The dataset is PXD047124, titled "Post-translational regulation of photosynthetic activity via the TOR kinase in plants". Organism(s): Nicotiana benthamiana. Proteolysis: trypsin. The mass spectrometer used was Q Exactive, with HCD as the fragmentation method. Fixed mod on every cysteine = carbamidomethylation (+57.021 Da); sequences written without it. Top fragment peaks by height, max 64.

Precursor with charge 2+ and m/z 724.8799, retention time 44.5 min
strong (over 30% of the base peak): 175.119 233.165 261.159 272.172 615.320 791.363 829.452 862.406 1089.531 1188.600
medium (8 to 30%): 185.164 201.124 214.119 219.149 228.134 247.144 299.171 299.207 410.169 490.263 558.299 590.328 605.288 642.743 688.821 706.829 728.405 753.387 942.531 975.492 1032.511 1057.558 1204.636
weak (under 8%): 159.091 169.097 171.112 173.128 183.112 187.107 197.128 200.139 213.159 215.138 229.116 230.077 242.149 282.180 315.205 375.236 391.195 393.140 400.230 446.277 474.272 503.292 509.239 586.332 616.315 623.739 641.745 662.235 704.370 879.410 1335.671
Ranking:
#1 IFVGGLAWDVTDR [99%]
Calculated mass: 1447.7460 Da
Error: -0.5 ppm
Explained intensity: 61%
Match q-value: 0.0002
Neutral mass: 1447.745 Da
Explained peaks:
175.119  y1
391.195  y3
490.263  y4
605.288  y5
791.363  y6
862.406  y7
975.492  y8
1032.511  y9
1089.531  y10
1188.600  y11
1335.671  y12
261.159  b2
474.272  b5
233.165  a2
446.277  a5
171.112  GL internal
173.128  VT-CO internal
183.112  VT-H2O internal
201.124  VT internal
214.119  VGG internal
219.149  FV-CO internal
228.134  GGL internal
242.149  GLA internal
247.144  FV internal
299.171  GGLA internal
159.091  immonium W